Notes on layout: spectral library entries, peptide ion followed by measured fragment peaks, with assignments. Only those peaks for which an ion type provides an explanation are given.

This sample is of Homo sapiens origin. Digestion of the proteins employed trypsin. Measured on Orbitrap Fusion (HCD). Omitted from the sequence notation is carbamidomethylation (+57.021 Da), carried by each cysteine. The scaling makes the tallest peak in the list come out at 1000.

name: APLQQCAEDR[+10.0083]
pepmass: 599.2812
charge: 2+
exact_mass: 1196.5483
mass: [141.102, 169.096, 185.127, 563.765, 660.264, 788.318, 899.338, 916.382, 1029.463]
ab: [222, 295, 170, 598, 376, 1000, 226, 759, 604]
ann: ["a2+", "b2+", "y1+", "y9++", "y5+", "y6+", "y7-NH3+", "y7+", "y8+"]
Assignment confidence: 0.99

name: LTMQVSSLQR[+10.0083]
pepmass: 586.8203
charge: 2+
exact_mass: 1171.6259
mass: [185.127, 187.144, 197.129, 215.139, 260.106, 328.169, 361.154, 405.228, 426.273, 474.238, 513.303, 600.335, 699.403, 809.448, 810.435, 827.461, 941.475, 958.503, 1059.545]
ab: [83, 231, 87, 170, 262, 85, 87, 129, 58, 58, 162, 974, 1000, 80, 186, 717, 48, 625, 170]
ann: ["y1+", "a2+", "b2-H2O+", "b2+", "int(MQ)", "b3-H2O+", "int(TMQ)", "y7-H2O++", "y3+", "b4+", "y4+", "y5+", "y6+", "y7-H2O+", "y7-NH3+", "y7+", "y8-NH3+", "y8+", "y9+"]
Assignment confidence: 0.99

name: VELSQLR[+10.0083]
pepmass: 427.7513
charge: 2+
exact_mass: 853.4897
mass: [185.127, 201.123, 229.119, 513.302, 608.374, 626.387, 737.420, 755.428]
ab: [165, 425, 220, 361, 85, 1000, 97, 458]
ann: ["y1+", "a2+", "b2+", "y4+", "y5-H2O+", "y5+", "y6-H2O+", "y6+"]
Assignment confidence: 0.99